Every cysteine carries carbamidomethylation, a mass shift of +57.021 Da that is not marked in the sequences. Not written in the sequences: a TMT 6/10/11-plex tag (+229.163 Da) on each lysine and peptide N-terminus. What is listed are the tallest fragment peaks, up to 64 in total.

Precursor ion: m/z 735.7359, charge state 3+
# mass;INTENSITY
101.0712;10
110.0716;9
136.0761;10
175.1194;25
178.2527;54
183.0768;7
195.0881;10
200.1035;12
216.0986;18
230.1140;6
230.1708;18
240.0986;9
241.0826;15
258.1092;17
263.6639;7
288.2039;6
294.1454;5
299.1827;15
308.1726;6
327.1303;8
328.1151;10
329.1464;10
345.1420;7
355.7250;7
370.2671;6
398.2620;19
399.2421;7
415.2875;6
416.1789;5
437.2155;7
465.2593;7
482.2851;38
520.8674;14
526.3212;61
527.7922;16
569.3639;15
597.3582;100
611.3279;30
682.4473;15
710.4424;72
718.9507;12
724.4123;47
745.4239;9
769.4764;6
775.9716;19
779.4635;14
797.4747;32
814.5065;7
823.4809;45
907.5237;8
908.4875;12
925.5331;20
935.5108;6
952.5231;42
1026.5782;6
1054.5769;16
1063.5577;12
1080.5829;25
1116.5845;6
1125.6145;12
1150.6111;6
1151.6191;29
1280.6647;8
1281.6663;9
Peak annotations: 101.0712 -> imm Q; 110.0716 -> imm H; 175.1194 -> y1; 195.0881 -> int(GH); 200.1035 -> int(AQ); 216.0986 -> int(SQ); 230.1140 -> int(QE-CO); 230.1708 -> whole tag; 240.0986 -> int(QE-H2O); 258.1092 -> int(QE); 288.2039 -> y2; 308.1726 -> int(GHL); 327.1303 -> int(SQE-H2O); 329.1464 -> int(QEA); 345.1420 -> int(SQE); 370.2671 -> a2; 398.2620 -> b2; 416.1789 -> int(SQEA); 437.2155 -> int(LEGH); 465.2593 -> y4-NH3; 482.2851 -> y4; 526.3212 -> b3; 569.3639 -> a4; 597.3582 -> b4; 611.3279 -> y5; 682.4473 -> a5; 710.4424 -> b5; 724.4123 -> y6; 769.4764 -> a6; 779.4635 -> b6-H2O; 797.4747 -> b6; 823.4809 -> y7; 907.5237 -> b7-H2O; 925.5331 -> b7; 952.5231 -> y8; 1026.5782 -> a8; 1054.5769 -> b8; 1063.5577 -> y9-NH3; 1080.5829 -> y9; 1125.6145 -> b9; 1151.6191 -> y10; 1280.6647 -> y11; 1281.6663 -> y11 isotope
Sequence: PAQALSQEAQEVLEGHLR - confident
Modifications: only the fixed ones | Chemical formula: C92[13C]4H158N27[15N]O31 | Calculated monoisotopic mass: 2204.1752 Da | Bond coverage: 15 of 17 | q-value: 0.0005 | Protein's organism: Desulfitobacterium hafniense | Neutral mass: 2204.186 Da | Order not fixed by the main ion series: P1-A2, G15-H16

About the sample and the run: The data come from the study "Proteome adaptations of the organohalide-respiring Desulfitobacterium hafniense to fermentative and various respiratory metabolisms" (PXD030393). Sampled organism(s): Desulfitobacterium hafniense DCB-2. Sample details: strain: DCB-2; material: cells; extract: OFF-Gel peptide fraction; fraction: 03. Digest: trypsin. Spectra from Orbitrap Fusion Lumos, fragmentation method HCD.